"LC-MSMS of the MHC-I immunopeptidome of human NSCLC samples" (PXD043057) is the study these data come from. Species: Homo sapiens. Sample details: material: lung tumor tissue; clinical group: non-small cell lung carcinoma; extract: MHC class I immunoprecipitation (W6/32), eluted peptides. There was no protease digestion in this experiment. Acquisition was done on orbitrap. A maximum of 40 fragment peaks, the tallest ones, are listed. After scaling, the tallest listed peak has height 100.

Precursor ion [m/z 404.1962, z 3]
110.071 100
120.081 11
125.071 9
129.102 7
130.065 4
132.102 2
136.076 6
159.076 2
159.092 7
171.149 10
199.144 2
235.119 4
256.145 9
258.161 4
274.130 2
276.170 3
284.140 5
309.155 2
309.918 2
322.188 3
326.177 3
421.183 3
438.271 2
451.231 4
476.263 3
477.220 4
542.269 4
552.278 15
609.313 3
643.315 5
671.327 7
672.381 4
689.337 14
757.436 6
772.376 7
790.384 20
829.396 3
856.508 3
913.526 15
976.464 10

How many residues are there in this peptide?
9 residues in total.

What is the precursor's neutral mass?
First m/z − 1.00728, then × 3: 1209.567 Da.

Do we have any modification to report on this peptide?
No.

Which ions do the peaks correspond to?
{"322.188": "y2 +RF", "451.231": "y3 +E", "552.278": "y4 +T", "689.337": "y5 +H", "790.384": "y6 +T", "976.464": "y7 +W", "235.119": "b2 +HP", "671.327": "y5-H2O", "772.376": "y6-H2O", "256.145": "PW-CO internal", "284.140": "PW internal", "110.071": "imm. H", "120.081": "imm. F", "159.092": "imm. W"}

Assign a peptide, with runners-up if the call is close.
* HPWTHTERF (very strong)
Likely co-fragmented peptide: VVVGVYRPPPK (3+, m/z 404.25): b2 199.144, y4 438.271, y6 757.436, y7 856.508, y8 913.526